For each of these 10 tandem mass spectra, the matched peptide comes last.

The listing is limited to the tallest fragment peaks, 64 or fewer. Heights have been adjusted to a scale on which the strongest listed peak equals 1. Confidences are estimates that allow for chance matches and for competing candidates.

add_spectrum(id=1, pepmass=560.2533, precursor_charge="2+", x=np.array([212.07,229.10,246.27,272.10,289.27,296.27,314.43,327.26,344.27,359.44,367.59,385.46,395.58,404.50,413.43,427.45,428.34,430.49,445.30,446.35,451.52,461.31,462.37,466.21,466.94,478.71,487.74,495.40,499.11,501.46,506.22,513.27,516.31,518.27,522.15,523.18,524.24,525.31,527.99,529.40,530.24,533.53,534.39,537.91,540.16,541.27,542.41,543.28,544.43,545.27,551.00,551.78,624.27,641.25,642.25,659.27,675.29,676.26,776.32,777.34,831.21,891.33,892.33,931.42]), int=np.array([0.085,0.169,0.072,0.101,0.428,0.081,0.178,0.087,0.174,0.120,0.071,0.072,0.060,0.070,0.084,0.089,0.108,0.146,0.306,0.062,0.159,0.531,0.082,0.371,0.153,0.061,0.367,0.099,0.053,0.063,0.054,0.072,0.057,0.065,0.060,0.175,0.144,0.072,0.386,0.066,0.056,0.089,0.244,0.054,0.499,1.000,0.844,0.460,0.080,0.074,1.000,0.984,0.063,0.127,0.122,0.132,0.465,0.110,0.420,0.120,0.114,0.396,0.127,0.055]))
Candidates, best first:
- NNDTITGDNR (99%)
Matched intensity: 42%
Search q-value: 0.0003
Source protein: non-specific serine/threonine protein kinase (BEMITA_LOCUS3582, A0A9P0G4C6)
Order not fixed by the main ion series: I5-T6, G7-D8, N9-R10
Ion assignments:
* 212.07 = b2-NH3
* 229.10 = b2
* 272.10 = y2-NH3
* 289.27 = y2
* 327.26 = b3-NH3
* 344.27 = b3
* 428.34 = b4-NH3
* 445.30 = b4
* 461.31 = y4
* 462.37 = y4+i
* 540.16 = b5-H2O
* 551.00 = p-H2O(2+)
* 641.25 = b6-H2O
* 659.27 = b6
* 675.29 = y6
* 676.26 = y6+i
* 776.32 = y7
* 777.34 = y7+i
* 831.21 = b8
* 891.33 = y8
* 892.33 = y8+i

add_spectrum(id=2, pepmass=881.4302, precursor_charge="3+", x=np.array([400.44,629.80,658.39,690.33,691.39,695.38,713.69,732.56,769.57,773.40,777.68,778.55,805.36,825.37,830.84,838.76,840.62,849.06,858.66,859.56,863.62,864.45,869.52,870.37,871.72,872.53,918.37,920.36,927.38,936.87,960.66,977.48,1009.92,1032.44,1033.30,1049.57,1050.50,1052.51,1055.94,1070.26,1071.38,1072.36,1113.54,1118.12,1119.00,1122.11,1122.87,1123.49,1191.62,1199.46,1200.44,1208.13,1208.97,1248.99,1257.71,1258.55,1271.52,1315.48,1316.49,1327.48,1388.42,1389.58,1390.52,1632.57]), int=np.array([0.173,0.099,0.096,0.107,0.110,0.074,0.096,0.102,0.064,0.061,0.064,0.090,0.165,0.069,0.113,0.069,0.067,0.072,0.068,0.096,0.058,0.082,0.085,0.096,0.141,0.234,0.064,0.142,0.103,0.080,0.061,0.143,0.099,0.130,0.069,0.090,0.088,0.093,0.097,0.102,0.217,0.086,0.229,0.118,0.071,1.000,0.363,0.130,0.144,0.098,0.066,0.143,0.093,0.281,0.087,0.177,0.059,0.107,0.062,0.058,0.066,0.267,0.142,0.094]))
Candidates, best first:
- KVGDPFEQGIQQGPQIDHEMFNK (99%)
Matched intensity: 39%
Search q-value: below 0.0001
Source protein: Aldehyde dehydrogenase domain-containing protein (BEMITA_LOCUS203, A0AAI8Y605)
Order not fixed by the main ion series: G3-D4, P5-E7, G9-I10, P14-I16, H18-E19, N22-K23
Ion assignments:
* 629.80 = y10(2+)
* 658.39 = y11(2+)
* 732.56 = b14-H2O(2+)
* 773.40 = b7
* 805.36 = y6
* 838.76 = y22(3+)
* 871.72 = y15(2+)
* 920.36 = y7
* 1052.51 = b19(2+)
* 1071.38 = b10
* 1072.36 = b10+i
* 1118.12 = b20(2+)
* 1122.11 = y19(2+)
* 1191.62 = b21(2+)
* 1208.13 = y21(2+)
* 1257.71 = y22(2+)
* 1258.55 = y10
* 1315.48 = y11
* 1316.49 = y11+i
* 1327.48 = b12

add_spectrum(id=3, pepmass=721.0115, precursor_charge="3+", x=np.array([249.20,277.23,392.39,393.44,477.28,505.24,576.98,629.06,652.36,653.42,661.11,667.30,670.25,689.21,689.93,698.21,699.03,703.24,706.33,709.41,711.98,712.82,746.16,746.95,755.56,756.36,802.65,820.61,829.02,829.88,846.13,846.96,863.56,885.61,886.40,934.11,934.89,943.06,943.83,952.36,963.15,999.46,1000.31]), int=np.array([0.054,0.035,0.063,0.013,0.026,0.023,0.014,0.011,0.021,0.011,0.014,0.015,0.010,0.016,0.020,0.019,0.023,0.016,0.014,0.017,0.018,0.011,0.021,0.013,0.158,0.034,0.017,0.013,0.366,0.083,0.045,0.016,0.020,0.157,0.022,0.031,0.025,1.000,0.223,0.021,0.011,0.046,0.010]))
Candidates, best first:
- YLDLFNNEATGVDNYREK (99%)
Matched intensity: 70%
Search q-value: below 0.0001
Source protein: Acidic leucine-rich nuclear phosphoprotein 32 family member A (BEMITA_LOCUS7845, A0A9P0ACN9)
Order not fixed by the main ion series: Y1-L2, N6-K18
Ion assignments:
* 249.20 = a2
* 277.23 = b2
* 392.39 = b3
* 393.44 = b3+i
* 477.28 = a4
* 505.24 = b4
* 652.36 = b5
* 653.42 = b5+i
* 755.56 = y13(2+)
* 829.02 = y14(2+)
* 885.61 = y15(2+)
* 934.11 = y16-H2O(2+)
* 943.06 = y16(2+)

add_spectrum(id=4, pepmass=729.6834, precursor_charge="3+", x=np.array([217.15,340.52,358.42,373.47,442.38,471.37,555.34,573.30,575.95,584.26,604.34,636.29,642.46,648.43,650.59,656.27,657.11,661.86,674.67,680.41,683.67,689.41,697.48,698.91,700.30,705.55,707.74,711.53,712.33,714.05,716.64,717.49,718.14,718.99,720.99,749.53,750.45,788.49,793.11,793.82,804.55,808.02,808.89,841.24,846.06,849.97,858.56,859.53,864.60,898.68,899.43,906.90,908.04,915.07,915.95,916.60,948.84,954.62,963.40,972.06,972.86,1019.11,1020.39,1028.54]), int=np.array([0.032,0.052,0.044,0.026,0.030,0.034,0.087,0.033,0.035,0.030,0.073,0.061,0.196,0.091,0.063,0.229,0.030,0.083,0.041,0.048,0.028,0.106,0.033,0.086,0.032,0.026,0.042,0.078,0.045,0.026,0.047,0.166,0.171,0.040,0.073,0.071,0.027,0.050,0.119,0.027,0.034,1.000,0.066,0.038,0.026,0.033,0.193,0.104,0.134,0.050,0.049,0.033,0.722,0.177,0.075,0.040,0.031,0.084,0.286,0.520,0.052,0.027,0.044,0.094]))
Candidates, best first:
- MLQSIYEDGDDTMKQTIAK (90%)
Matched intensity: 47%
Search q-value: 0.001
Source protein: Calcyclin-binding protein (BEMITA_LOCUS4560, A0A9P0C942)
Order not fixed by the main ion series: Y6-E7, D10-K19
Ion assignments:
* 555.34 = b5-H2O
* 573.30 = b5
* 575.95 = y10(2+)
* 604.34 = y11(2+)
* 648.43 = y17(3+)
* 661.86 = y12(2+)
* 717.49 = y13-H2O(2+)
* 808.02 = y14(2+)
* 864.60 = y15(2+)
* 908.04 = y16(2+)
* 972.06 = y17(2+)
* 1028.54 = y18(2+)

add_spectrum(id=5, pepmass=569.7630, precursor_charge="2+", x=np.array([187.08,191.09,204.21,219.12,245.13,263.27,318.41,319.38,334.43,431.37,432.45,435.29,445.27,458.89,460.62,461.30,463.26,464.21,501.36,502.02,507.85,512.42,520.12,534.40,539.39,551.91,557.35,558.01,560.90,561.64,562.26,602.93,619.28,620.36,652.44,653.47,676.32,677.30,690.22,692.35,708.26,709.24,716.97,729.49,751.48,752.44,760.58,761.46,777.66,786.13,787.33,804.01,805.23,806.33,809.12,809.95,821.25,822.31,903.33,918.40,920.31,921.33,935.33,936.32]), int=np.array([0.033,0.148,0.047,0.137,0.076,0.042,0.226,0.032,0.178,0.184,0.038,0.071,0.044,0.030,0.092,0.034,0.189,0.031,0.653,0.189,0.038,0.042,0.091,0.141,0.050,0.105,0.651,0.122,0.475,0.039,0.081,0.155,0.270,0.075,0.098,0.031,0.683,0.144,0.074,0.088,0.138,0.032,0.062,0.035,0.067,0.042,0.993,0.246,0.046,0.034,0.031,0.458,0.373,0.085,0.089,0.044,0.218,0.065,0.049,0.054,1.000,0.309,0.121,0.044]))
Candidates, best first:
- AFDEGGMINGK (99%)
Matched intensity: 50%
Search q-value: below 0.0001
Source protein: EF-hand domain-containing protein (BEMITA_LOCUS13021, A0A9P0FA61)
Order not fixed by the main ion series: D3-E4, G10-K11
Ion assignments:
* 187.08 = y2-NH3
* 191.09 = a2
* 204.21 = y2
* 219.12 = b2
* 318.41 = y3
* 431.37 = y4
* 432.45 = y4+i
* 435.29 = a4
* 445.27 = b4-H2O
* 460.62 = y9(2+)
* 463.26 = b4
* 464.21 = b4+i
* 520.12 = b5
* 534.40 = y10(2+)
* 560.90 = p-H2O(2+)
* 562.26 = y5
* 619.28 = y6
* 620.36 = y6+i
* 676.32 = y7
* 677.30 = y7+i
* 690.22 = b7-H2O
* 708.26 = b7
* 709.24 = b7+i
* 821.25 = b8
* 822.31 = b8+i
* 903.33 = y9-NH3
* 918.40 = b9-NH3
* 920.31 = y9
* 921.33 = y9+i
* 935.33 = b9
* 936.32 = b9+i

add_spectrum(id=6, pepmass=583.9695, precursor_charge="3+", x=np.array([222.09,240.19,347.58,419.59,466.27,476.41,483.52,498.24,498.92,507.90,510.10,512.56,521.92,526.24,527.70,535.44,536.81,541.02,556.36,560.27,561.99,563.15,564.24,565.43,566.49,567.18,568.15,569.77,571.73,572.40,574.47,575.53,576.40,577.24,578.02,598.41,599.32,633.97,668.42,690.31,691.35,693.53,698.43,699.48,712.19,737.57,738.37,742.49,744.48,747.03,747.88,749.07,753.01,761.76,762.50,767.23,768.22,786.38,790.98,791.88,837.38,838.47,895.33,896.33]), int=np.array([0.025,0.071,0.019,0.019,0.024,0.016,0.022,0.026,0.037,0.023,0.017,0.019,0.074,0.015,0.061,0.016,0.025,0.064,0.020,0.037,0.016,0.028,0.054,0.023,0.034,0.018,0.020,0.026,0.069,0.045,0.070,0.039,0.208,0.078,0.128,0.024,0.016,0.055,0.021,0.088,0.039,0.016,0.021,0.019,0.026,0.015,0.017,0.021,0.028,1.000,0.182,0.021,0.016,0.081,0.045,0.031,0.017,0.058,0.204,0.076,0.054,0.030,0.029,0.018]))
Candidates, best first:
- EKPEDGEKFITESLK (99%)
Matched intensity: 44%
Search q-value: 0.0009
Source protein: 3-hydroxyacyl-CoA dehydrogenase (BEMITA_LOCUS1537, A0A9P0C818)
Order not fixed by the main ion series: E1-K2, G6-K8, I10-K15
Ion assignments:
* 560.27 = y5-NH3
* 576.40 = y10(2+)
* 578.02 = p-H2O(3+)
* 633.97 = y11(2+)
* 690.31 = y6
* 691.35 = y6+i
* 698.43 = y12(2+)
* 747.03 = y13(2+)
* 837.38 = y7
* 838.47 = y7+i

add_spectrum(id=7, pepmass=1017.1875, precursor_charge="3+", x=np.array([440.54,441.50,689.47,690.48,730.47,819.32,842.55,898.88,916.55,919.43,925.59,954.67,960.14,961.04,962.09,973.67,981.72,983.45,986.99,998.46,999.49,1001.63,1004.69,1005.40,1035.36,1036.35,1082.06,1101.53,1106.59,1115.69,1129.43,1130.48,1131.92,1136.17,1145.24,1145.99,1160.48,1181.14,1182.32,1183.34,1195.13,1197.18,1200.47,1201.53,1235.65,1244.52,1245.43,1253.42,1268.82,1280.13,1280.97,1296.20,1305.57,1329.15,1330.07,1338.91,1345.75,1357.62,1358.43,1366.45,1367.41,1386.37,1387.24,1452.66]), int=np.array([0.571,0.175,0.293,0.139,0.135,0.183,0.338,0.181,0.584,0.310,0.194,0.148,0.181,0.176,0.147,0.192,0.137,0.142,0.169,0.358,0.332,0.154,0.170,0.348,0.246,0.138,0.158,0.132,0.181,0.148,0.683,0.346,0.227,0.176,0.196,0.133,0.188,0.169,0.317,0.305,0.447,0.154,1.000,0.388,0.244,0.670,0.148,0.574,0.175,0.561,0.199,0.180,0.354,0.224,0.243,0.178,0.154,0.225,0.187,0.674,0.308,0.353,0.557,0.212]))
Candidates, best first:
- GSMVGAFQDAAFALPVSTVANPVYTDPPVK (90%)
Matched intensity: 38%
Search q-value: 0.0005
Source protein: Peptidyl-prolyl cis-trans isomerase (BEMITA_LOCUS722, A0A9N9ZZN7)
Order not fixed by the main ion series: G1-A11, P15-V19, N21-V23, Y24-D26, P27-K30
Ion assignments:
* 819.32 = y7
* 842.55 = y16(2+)
* 898.88 = y17(2+)
* 916.55 = b19-H2O(2+)
* 925.59 = b19(2+) or y18-H2O(2+)
* 1035.36 = b11
* 1036.35 = b11+i
* 1129.43 = y10
* 1130.48 = y10+i
* 1182.32 = b12
* 1200.47 = y11
* 1201.53 = y11+i
* 1253.42 = b13
* 1305.57 = b26(2+)
* 1329.15 = y26-H2O(2+)
* 1366.45 = b14
* 1367.41 = b14+i

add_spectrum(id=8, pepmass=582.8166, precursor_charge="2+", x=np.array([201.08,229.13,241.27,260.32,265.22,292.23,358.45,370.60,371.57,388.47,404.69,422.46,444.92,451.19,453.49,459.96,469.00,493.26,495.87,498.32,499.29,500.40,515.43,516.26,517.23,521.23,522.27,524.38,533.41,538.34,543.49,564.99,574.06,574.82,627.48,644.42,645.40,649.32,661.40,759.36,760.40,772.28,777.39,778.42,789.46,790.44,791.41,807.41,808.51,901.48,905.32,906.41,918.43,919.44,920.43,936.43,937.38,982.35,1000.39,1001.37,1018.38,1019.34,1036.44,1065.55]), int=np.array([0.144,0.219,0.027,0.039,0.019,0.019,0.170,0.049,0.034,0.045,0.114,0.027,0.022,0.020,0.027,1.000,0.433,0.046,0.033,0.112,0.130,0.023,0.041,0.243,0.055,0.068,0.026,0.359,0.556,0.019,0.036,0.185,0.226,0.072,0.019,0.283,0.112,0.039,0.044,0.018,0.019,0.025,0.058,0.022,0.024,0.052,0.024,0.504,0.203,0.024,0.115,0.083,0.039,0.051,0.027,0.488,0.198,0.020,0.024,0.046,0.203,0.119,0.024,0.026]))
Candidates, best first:
- VEEYKQQIK (99%)
Matched intensity: 85%
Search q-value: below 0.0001
Order not fixed by the main ion series: none
Ion assignments:
* 201.08 = a2
* 229.13 = b2
* 260.32 = y2
* 404.69 = y6(2+)
* 459.96 = y7-H2O(2+)
* 469.00 = y7(2+)
* 493.26 = a4
* 499.29 = y4-NH3
* 500.40 = y4-NH3+i
* 516.26 = y4
* 517.23 = y4+i
* 521.23 = b4
* 522.27 = b4+i
* 524.38 = y8-H2O(2+)
* 533.41 = y8(2+)
* 574.06 = p-H2O(2+)
* 644.42 = y5
* 645.40 = y5+i
* 649.32 = b5
* 759.36 = b6-H2O
* 760.40 = b6-NH3
* 777.39 = b6
* 778.42 = b6+i
* 789.46 = y6-H2O
* 790.44 = y6-NH3
* 791.41 = y6-NH3+i
* 807.41 = y6
* 808.51 = y6+i
* 905.32 = b7
* 906.41 = b7+i
* 918.43 = y7-H2O
* 919.44 = y7-NH3
* 920.43 = y7-NH3+i
* 936.43 = y7
* 937.38 = y7+i
* 1000.39 = b8-H2O
* 1001.37 = b8-NH3
* 1018.38 = b8
* 1019.34 = b8+i
* 1065.55 = y8

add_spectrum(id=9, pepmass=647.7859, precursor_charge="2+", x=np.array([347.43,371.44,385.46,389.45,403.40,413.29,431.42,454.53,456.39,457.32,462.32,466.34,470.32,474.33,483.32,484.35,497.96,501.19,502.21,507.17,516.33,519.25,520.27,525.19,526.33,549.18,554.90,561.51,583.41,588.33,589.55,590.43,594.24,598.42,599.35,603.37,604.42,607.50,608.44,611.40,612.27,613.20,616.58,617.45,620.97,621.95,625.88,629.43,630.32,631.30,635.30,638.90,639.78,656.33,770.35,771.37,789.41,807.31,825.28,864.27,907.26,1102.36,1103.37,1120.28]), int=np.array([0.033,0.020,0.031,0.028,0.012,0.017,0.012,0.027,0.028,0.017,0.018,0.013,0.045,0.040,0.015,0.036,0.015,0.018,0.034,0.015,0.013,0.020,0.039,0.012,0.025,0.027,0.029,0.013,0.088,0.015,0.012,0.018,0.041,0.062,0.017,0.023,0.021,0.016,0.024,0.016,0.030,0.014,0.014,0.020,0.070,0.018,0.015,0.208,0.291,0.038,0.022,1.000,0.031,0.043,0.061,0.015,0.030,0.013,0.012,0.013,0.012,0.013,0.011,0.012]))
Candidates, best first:
- EGGGSHNWGTHR (99%)
Matched intensity: 43%
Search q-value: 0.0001
Source protein: Hyaluronan/mRNA-binding protein domain-containing protein (BEMITA_LOCUS2887, A0A9P0EXT2)
Order not fixed by the main ion series: G4-H6, G9-R12
Ion assignments:
* 470.32 = y4
* 526.33 = y9(2+)
* 554.90 = y10(2+)
* 583.41 = y11(2+)
* 638.90 = p-H2O(2+)
* 656.33 = y5
* 770.35 = y6
* 771.37 = y6+i

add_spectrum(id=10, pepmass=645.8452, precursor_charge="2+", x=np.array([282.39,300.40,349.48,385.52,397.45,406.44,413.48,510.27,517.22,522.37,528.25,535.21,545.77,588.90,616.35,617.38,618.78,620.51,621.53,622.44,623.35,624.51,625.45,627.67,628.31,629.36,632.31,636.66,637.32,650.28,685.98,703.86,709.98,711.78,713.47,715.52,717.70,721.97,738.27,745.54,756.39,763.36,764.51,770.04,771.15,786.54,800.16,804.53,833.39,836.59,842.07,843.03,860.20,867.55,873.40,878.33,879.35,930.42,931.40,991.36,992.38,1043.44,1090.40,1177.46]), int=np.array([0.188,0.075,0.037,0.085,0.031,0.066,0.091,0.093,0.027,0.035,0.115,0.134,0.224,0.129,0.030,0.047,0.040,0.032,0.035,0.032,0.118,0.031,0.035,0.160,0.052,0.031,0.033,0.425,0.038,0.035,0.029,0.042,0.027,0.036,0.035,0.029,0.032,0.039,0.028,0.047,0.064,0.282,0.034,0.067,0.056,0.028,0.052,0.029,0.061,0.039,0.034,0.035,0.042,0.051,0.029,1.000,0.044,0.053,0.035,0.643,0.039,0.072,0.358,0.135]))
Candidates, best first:
- ISVLDLDEGTTK (99%)
Matched intensity: 66%
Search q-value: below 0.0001
Source protein: Nucleolin-like protein (BEMITA_LOCUS8247, A0A7S5LJW4)
Order not fixed by the main ion series: E8-T10, T11-K12
Ion assignments:
* 413.48 = b4
* 510.27 = b5-H2O
* 517.22 = y5-H2O
* 528.25 = b5
* 535.21 = y5
* 545.77 = y10(2+)
* 623.35 = b6-H2O
* 624.51 = b6-H2O+i
* 632.31 = y6-H2O
* 636.66 = p-H2O(2+)
* 650.28 = y6
* 738.27 = b7-H2O
* 756.39 = b7
* 763.36 = y7
* 764.51 = y7+i
* 878.33 = y8
* 879.35 = y8+i
* 991.36 = y9
* 992.38 = y9+i
* 1043.44 = b10
* 1090.40 = y10
* 1177.46 = y11

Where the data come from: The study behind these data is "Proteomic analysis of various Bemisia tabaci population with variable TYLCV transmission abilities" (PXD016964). This sample is of Bemisia tabaci origin. Sample details: material: whole adult insects; medium: cotton seedlings. Proteolysis: trypsin. Measured on LTQ Orbitrap Velos. Fragment m/z values are accurate only to about 0.5.